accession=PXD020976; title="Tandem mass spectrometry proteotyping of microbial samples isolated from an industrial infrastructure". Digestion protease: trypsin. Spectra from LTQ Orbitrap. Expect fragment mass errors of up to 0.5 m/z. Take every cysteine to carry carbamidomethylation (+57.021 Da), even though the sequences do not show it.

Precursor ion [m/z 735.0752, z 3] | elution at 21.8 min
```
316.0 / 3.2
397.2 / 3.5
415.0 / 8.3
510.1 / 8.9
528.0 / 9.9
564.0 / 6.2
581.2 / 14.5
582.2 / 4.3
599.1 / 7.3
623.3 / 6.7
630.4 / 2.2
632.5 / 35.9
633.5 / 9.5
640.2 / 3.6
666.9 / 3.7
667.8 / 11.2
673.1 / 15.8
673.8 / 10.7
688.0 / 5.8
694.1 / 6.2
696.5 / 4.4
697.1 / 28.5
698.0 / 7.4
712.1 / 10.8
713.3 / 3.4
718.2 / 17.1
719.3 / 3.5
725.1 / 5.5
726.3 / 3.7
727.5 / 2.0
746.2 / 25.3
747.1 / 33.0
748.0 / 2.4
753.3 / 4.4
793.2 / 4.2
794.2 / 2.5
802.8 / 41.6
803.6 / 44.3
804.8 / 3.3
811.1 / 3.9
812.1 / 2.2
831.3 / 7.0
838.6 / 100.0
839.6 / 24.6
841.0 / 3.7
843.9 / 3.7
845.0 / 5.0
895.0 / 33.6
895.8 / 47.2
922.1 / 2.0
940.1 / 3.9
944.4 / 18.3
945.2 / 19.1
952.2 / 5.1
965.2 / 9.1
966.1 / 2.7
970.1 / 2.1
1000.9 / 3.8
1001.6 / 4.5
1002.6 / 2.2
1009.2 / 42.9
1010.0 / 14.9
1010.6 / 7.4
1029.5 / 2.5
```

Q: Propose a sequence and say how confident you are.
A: SVEVLAIVEHPALDAIRDGAK (0.99)

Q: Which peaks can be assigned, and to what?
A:
316.0  b3
415.0  b4
510.1  b5-18
528.0  b5 or y5-18
581.2  b6-18
582.2  b6-18 13C
599.1  b6
632.5  y12^2
673.1  y19^3
697.1  y13^2
712.1  b7
746.2  y14^2
802.8  y15^2
838.6  y16^2
895.0  y17^2
944.4  y18^2
965.2  b18^2
1009.2  y19^2